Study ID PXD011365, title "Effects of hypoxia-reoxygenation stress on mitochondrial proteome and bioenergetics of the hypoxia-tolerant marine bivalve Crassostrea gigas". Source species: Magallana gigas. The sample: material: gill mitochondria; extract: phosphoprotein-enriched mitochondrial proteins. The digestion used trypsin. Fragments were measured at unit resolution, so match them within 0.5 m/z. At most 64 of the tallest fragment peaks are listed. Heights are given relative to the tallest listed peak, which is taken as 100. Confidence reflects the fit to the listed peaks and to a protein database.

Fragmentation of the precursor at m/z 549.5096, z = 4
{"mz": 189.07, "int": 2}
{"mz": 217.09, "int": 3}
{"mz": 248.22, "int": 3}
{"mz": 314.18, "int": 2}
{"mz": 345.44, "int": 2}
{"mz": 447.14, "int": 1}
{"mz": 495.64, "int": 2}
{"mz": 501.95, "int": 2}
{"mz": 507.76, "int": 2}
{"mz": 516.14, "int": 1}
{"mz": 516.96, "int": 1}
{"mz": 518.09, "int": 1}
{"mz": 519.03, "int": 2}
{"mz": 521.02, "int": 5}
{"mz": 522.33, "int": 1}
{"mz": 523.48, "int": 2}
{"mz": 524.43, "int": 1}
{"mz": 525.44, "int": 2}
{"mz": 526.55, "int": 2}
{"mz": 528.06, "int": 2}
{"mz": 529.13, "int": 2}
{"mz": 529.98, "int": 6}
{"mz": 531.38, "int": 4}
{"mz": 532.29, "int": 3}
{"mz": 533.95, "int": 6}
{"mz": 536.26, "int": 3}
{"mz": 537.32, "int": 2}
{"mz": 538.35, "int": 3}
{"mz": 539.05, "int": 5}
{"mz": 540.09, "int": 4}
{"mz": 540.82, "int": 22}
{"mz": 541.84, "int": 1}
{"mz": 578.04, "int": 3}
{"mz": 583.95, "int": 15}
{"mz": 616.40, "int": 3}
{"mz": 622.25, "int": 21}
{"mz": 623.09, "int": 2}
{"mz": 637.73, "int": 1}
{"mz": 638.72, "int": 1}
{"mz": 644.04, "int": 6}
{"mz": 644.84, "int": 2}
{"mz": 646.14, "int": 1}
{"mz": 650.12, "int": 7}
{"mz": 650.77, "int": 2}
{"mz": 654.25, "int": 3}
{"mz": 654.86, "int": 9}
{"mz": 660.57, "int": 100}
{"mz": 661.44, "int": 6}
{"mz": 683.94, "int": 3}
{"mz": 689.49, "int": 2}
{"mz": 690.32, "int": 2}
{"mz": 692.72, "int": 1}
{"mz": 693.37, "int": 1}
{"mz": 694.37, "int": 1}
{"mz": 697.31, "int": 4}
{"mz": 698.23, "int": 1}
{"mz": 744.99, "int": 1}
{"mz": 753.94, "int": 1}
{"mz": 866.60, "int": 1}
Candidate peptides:
* DTDDVEQTHHAKEPSKETK (99%)
Mods: none | Formula: C90H143N27O37 | Calculated mass: 2194.0138 Da | Matched intensity: 47% | Bond coverage: 4 of 18 | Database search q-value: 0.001 | From protein: Mitochondria-eating protein C-terminal domain-containing protein (CGI_10002917, K1QK25) | Residues: 110-128 | Residues the ladder does not order: D1-T2, V5-E17, T18-K19
Interpreted peaks: 248.22 [y2]; 583.95 [y15^3+]; 622.25 [y16^3+]; 660.57 [y17^3+]; 217.09 [b2]